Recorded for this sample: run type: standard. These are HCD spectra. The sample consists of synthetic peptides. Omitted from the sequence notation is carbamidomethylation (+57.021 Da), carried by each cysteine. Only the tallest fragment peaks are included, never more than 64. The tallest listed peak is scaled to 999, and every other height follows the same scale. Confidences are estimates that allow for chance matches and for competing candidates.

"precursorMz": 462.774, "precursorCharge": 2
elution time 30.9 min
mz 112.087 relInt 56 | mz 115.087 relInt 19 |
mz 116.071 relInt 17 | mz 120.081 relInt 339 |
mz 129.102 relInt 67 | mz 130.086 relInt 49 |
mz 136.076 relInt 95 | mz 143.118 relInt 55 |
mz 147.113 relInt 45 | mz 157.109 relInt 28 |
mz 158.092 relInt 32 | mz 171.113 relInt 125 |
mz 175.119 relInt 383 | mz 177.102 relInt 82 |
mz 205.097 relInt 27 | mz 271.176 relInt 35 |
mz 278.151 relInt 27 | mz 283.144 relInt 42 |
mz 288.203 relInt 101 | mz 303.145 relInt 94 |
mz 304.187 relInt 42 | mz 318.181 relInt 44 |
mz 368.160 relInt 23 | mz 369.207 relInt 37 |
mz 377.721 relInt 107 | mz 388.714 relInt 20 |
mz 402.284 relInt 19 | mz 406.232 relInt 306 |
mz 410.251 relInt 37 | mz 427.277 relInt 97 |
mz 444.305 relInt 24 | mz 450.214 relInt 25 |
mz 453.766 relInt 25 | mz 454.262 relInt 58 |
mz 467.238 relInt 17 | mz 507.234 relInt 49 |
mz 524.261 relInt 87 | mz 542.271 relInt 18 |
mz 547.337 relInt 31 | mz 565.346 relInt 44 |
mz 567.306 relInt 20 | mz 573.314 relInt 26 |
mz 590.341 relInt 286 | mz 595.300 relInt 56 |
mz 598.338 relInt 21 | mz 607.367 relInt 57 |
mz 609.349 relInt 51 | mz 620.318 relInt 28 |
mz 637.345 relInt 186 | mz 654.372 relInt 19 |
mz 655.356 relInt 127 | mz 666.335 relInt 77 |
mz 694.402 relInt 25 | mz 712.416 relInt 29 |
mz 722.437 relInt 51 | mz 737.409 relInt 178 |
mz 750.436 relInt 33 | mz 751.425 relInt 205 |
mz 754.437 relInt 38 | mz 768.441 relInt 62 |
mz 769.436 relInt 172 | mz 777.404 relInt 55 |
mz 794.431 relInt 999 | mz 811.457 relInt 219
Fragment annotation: 175.119 is y1 +R, 288.203 is y2 +I, 444.305 is y3 +R, 607.367 is y4 +Y, 304.187 is y4(2+), 754.437 is y5 +F, 377.721 is y5(2+), 811.457 is y6 +G, 406.232 is y6(2+), 171.113 is b2 +IG, 318.181 is b3 +F, 637.345 is b5 +YR, 750.436 is b6 +I, 157.109 is y1-H2O, 158.092 is y1-NH3, 271.176 is y2-NH3, 427.277 is y3-NH3, 590.341 is y4-NH3, 737.409 is y5-NH3, 369.207 is y5-NH3(2+), 794.431 is y6-NH3, 620.318 is b5-NH3, 143.118 is a2, 609.349 is a5, 722.437 is a6, 453.766 is precursor-H2O(2+), 454.262 is precursor-NH3(2+), 177.102 is int. GF-CO, 205.097 is int. GF, 368.160 is int. GFY, 467.238 is int. FYR, 524.261 is int. GFYR, 112.087 is Imm-R-NH3, 120.081 is Imm-F, 136.076 is Imm-Y
What it could be:
- IGFYRIR (0.99)
Mods: none; Elemental formula: C44H69N13O9; Matched intensity: 74%; Order taken from the database: none